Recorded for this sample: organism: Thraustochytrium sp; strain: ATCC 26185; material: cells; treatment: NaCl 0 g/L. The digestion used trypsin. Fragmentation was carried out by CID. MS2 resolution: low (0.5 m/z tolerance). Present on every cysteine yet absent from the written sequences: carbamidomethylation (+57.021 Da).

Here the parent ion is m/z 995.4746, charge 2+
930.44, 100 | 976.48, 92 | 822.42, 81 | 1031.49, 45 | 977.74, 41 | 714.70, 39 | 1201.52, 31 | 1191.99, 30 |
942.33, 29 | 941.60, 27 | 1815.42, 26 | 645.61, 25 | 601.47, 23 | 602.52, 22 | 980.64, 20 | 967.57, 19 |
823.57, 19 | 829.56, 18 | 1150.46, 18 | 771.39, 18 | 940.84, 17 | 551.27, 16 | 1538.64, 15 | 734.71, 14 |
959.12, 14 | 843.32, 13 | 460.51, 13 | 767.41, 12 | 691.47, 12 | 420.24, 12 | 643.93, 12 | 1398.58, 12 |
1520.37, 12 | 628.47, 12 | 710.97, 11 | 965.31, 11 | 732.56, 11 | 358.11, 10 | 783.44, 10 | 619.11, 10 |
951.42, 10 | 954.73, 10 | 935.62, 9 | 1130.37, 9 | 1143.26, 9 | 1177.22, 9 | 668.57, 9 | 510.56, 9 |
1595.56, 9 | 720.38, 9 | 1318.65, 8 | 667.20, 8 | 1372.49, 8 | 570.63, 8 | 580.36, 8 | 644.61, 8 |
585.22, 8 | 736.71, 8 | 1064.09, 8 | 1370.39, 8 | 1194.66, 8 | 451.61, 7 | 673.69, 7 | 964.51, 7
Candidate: VTCVNSQAVTTDYVGGYR [99%]
Modifications: only the fixed ones | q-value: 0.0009 | Precursor neutral mass: 1988.935 Da | Residues the ladder does not order: V1-Q7, A8-V9, T11-Y13, G15-R18
Peak identities: 551.27: y5; 601.47: y11 2+; 771.39: b7-H2O; 843.32: b8-NH3; 930.44: y8; 942.33: b9-NH3; 1031.49: y9; 1201.52: y11; 1398.58: y13-H2O; 1538.64: b14